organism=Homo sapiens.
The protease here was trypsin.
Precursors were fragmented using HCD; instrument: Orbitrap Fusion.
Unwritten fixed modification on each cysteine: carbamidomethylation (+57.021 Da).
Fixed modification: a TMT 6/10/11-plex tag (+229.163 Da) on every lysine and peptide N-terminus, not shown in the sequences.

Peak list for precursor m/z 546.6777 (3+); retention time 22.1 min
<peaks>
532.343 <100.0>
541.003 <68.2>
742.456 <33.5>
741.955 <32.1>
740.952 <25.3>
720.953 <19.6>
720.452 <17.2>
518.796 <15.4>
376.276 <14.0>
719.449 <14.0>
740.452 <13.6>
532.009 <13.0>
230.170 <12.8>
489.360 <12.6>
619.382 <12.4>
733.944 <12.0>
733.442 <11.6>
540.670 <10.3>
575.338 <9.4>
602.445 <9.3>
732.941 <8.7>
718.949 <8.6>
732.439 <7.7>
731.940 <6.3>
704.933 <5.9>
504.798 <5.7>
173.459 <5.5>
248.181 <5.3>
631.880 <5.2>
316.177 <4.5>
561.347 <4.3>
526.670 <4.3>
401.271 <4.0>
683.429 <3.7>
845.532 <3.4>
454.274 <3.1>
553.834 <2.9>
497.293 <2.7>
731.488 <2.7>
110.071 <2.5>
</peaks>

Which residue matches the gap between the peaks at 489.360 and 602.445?
The gap is 113.085, which matches leucine or isoleucine (L/I), residue mass 113.084.

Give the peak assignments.
y1 +K (376.28) | y2 +I (489.36) | y3 +L (602.45) | y4 +E (731.49) | y5 +N (845.53) | b5^2+ (454.27) | b6^2+ +E (518.80) | b7^2+ +L (575.34) | b8^2+ +I (631.88) | precursor-18^3+ (540.67) | precursor-17^3+ (541.00) | whole tag (230.17)

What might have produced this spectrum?
1. FRFLNELIK - 0.98

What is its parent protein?
ADP-ribosylation factor-binding protein GGA1 (GGA1, Q9UJY5), residues 88 to 96; it is shared, with other genes numbering 2.

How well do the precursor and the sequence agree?
A theoretical m/z of 546.6763 puts the error at +2.6 ppm.